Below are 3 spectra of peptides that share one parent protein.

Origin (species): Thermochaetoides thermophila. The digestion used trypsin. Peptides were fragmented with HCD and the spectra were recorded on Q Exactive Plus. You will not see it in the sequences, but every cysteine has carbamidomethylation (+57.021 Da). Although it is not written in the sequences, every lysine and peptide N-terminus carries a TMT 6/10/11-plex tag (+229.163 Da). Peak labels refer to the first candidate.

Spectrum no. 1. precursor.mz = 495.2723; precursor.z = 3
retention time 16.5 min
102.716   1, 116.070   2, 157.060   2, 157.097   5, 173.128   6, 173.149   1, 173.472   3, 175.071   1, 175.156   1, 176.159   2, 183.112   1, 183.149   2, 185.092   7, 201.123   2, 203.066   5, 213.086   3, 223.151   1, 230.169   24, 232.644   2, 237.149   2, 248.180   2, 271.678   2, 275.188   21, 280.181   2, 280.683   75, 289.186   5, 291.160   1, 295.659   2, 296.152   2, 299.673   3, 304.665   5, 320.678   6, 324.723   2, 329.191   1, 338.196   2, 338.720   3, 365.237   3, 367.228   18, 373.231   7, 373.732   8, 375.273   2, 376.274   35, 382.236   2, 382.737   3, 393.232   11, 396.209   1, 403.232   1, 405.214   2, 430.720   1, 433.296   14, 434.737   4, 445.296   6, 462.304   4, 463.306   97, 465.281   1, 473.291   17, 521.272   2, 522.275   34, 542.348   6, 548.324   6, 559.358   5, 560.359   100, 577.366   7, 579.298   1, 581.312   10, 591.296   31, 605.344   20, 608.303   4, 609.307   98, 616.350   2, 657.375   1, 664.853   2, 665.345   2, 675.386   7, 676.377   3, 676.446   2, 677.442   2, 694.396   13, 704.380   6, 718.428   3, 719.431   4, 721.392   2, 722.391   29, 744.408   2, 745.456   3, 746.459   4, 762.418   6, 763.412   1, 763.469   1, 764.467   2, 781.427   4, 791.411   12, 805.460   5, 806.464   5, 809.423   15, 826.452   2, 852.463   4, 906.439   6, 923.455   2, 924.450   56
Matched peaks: 560.359 = y3, 609.307 = b3, 463.306 = y2, 280.683 = y3^2, 924.450 = b6, 376.274 = y1, 522.275 = b2, 591.296 = b3-H2O, 722.391 = b4, 230.169 = intact tag, 809.423 = b5, 694.396 = a4, 791.411 = b5-H2O, 393.232 = b1, 581.312 = a3, 675.386 = y4, 185.092 = internal PS, 906.439 = b6-H2O, 445.296 = y2-H2O, 542.348 = y3-H2O, 173.128 = internal SL-CO, 762.418 = y5, 704.380 = b4-H2O, 157.097 = internal PS-CO, 203.066 = internal SD, 781.427 = a5, 365.237 = a1, 213.086 = internal DP, 271.678 = y3-H2O^2, 201.123 = internal SL, 338.196 = y4^2, 744.408 = y5-H2O, 183.112 = internal SL-H2O, 175.071 = internal SD-CO, 223.151 = y2-H2O^2, 329.191 = y4-H2O^2, 657.375 = y4-H2O
Leading candidate: YESLSDPSK
Match confidence: firm, 99%
Alternative assignments: n/a
Probably co-isolated: HPLVSLGDGK [z=3] - 433.296 = y2, 548.324 = y3, 577.366 = b3, 605.344 = y4, 718.428 = y5, 763.469 = b5, 805.460 = y6

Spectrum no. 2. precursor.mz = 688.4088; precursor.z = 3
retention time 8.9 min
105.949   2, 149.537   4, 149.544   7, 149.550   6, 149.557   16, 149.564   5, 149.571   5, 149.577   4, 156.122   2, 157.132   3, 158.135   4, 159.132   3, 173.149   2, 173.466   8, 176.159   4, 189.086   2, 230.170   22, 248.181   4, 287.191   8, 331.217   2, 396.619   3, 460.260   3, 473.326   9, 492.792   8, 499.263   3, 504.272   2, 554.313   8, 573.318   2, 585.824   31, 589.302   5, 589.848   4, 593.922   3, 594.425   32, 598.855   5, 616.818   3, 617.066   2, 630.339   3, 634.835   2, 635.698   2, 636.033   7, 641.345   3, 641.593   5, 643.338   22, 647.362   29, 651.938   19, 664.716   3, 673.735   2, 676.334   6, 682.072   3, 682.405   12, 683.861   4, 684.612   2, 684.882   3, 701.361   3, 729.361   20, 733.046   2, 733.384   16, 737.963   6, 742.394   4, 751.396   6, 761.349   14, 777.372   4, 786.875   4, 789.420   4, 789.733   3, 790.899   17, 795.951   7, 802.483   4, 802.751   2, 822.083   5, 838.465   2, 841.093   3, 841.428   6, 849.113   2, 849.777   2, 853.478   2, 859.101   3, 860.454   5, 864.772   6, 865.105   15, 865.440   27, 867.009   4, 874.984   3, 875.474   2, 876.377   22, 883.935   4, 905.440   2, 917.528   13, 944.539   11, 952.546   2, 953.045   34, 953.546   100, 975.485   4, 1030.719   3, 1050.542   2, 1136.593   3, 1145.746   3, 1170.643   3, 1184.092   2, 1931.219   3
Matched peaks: 594.425 = y4^2, 876.377 = b6, 230.170 = intact tag, 651.938 = y5^2, 761.349 = b5, 682.405 = p-H2O^3, 473.326 = y2, 795.951 = b8^2, 737.963 = y7^2, 589.302 = b3, 867.009 = y9^2, 802.483 = y8^2, 460.260 = b2, 331.217 = b1
Leading candidate: TEEGDDKKPK
Match confidence: firm, 99%
Alternative assignments: n/a

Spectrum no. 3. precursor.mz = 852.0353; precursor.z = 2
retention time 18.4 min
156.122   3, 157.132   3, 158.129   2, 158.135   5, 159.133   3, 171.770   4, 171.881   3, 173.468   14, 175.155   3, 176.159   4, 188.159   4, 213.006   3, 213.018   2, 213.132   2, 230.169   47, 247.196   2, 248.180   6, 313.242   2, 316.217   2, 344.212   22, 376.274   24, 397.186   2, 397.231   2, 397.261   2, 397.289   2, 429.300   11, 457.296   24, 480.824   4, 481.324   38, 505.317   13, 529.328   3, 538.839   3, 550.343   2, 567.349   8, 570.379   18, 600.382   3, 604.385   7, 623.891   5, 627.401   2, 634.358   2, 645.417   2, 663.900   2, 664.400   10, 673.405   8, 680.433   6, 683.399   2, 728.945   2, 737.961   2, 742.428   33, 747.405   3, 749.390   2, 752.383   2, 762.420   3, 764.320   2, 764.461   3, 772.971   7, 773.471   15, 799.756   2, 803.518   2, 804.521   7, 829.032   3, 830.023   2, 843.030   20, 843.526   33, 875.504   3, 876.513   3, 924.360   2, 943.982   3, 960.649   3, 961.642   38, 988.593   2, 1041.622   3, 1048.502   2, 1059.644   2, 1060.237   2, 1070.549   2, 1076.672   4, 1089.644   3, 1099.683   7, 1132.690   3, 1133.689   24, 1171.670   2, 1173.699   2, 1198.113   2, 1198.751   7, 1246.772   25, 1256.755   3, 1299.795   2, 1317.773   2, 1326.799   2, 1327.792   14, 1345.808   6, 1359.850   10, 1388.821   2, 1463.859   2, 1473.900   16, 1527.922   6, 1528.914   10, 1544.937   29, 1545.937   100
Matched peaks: 230.169 = intact tag, 481.324 = y4^2, 961.642 = y4, 742.428 = b5, 843.526 = p-NH3^2, 1246.772 = y7, 376.274 = y1, 1133.689 = y6, 457.296 = b2, 344.212 = b1, 843.030 = p-H2O^2, 570.379 = b3, 1327.792 = b8, 505.317 = y2, 429.300 = a2, 664.400 = b8^2, 1359.850 = y8, 567.349 = y6^2, 1099.683 = b6, 1198.751 = b7, 604.385 = y3, 680.433 = y8^2, 623.891 = y7^2, 1076.672 = y5, 538.839 = y5^2, 627.401 = b4, 316.217 = a1, 1299.795 = a8, 1059.644 = y5-NH3, 550.343 = b6^2
Leading candidate: NILGDKVEK
Match confidence: firm, 99%
Alternative assignments: n/a

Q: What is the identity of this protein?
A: Heat shock protein hsp90-like protein (CTHT_0068330, G0SH15, Chaetomium thermophilum).

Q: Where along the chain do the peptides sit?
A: YESLSDPSK (48-56), TEEGDDKKPK (231-240), NILGDKVEK (557-565).

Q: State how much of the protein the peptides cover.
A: covered=28; length=709 residues; coverage=4%